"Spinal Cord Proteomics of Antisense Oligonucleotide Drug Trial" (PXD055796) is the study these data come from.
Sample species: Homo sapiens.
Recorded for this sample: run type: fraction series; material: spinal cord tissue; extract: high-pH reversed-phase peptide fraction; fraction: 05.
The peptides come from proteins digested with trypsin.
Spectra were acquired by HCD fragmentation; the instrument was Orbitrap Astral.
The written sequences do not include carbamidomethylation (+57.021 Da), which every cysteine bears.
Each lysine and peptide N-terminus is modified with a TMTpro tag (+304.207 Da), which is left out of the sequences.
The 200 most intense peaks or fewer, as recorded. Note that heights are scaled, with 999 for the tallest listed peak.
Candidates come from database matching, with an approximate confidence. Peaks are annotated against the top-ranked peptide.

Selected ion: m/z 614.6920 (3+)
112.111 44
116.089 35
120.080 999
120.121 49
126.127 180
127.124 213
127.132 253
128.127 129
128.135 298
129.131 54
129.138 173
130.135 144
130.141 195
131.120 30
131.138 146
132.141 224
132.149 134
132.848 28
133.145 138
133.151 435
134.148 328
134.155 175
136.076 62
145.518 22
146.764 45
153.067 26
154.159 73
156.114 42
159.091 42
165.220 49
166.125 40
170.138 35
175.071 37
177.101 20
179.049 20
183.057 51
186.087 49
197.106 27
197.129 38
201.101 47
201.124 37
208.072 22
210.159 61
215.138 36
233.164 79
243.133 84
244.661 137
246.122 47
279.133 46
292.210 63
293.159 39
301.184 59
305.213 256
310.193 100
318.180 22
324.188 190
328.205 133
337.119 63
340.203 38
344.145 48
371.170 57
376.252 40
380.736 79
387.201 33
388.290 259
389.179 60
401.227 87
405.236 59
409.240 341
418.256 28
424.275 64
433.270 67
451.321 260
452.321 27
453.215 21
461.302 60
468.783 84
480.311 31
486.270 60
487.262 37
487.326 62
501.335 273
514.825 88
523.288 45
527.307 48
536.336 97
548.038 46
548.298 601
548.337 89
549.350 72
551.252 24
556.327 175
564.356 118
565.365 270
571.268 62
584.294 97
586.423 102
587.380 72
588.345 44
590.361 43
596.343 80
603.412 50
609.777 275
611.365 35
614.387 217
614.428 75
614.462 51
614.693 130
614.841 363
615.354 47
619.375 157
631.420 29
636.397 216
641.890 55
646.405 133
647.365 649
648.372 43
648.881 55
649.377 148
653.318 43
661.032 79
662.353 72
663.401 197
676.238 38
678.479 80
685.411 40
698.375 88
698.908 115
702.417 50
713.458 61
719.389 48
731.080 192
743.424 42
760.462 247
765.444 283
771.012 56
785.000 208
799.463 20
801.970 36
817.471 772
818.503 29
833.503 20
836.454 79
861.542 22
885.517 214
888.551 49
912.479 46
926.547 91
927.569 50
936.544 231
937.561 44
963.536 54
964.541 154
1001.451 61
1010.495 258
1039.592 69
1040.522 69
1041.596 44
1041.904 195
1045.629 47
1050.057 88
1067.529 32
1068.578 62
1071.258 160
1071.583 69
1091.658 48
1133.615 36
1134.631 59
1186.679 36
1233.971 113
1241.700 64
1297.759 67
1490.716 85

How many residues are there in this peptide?
It has 11 residues.

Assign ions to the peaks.
m/z 451.321: y1 +K
m/z 565.365: y2 +N
m/z 636.397: y3 +A
m/z 765.444: y4 +E
m/z 433.270: b1 +Q
m/z 548.298: b2 +D
m/z 647.365: b3 +V
m/z 760.462: b4 +L
m/z 817.471: b5 +G
m/z 964.541: b6 +F
m/z 548.337: y2-NH3
m/z 310.193: y3-NH3++
m/z 743.424: b4-NH3
m/z 799.463: b5-H2O
m/z 619.375: a3
m/z 936.544: a6
m/z 614.693: precursor+++
m/z 318.180: internal LGF
m/z 120.080: Imm-F
m/z 305.213: tag ion
m/z 126.127: reporter ion
m/z 127.124: reporter ion
m/z 127.132: reporter ion
m/z 128.127: reporter ion
m/z 128.135: reporter ion
m/z 129.131: reporter ion
m/z 129.138: reporter ion
m/z 130.135: reporter ion
m/z 130.141: reporter ion
m/z 131.138: reporter ion
m/z 132.141: reporter ion
m/z 132.149: reporter ion
m/z 133.145: reporter ion
m/z 133.151: reporter ion
m/z 134.148: reporter ion
m/z 134.155: reporter ion
m/z 452.321: y1 isotope
m/z 648.372: b3 isotope

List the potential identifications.
QDVLGFLEANK
Certainty: confident, 99%

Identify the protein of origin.
Adapter SH3BGRL (SH3BGRL, O75368), residues 21 to 31.